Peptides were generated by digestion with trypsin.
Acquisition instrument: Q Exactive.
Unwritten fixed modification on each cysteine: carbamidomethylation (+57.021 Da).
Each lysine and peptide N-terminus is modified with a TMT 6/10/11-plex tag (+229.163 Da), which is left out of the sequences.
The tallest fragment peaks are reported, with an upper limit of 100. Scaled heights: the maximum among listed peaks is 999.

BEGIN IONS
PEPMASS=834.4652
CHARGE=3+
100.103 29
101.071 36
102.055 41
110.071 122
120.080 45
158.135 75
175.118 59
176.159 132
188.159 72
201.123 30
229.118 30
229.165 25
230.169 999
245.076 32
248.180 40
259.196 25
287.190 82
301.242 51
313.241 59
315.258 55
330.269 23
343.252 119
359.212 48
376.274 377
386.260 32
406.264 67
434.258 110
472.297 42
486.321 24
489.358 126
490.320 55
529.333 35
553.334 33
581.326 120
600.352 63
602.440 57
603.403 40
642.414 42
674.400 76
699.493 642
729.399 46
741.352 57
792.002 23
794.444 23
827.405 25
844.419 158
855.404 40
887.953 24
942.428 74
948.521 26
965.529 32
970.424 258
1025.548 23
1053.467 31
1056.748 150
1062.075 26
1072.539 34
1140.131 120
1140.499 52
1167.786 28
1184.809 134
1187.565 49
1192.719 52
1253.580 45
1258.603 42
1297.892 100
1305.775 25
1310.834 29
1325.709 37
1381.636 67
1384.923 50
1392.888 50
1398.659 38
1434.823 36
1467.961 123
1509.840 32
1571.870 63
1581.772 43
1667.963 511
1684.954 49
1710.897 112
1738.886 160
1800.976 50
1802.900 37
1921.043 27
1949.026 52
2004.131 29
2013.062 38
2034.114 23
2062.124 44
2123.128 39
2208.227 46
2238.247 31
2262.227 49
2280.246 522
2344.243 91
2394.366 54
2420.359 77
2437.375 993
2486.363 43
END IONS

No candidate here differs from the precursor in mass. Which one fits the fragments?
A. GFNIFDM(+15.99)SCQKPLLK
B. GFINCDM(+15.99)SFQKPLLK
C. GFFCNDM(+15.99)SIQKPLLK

Option: C; peptide: GFFCNDM(+15.99)SIQKPLLK. Ion matches (b and y): 10 for A, 10 for B and 16 for C.

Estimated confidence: almost certain, 99%
Ion assignments:
101.071	immonium Q
120.080	immonium F
230.169	whole tag
259.196	a1
287.190	b1
376.274	y1
406.264	a2
434.258	b2
489.358	y2
553.334	a3
581.326	b3
602.440	y3
699.493	y4
741.352	b4
827.405	a5
855.404	b5
942.428	a6
970.424	b6
1053.467	b7-CH4SO
1056.748	y5
1140.499	b8-CH4SO
1167.786	y6-NH3
1184.809	y6
1253.580	b9-CH4SO
1297.892	y7
1381.636	b10-CH4SO
1384.923	y8
1467.961	y9-CH4SO
1738.886	b11-CH4SO
1802.900	b11
1921.043	y12
1949.026	b13-CH4SO
2004.131	y13-CH4SO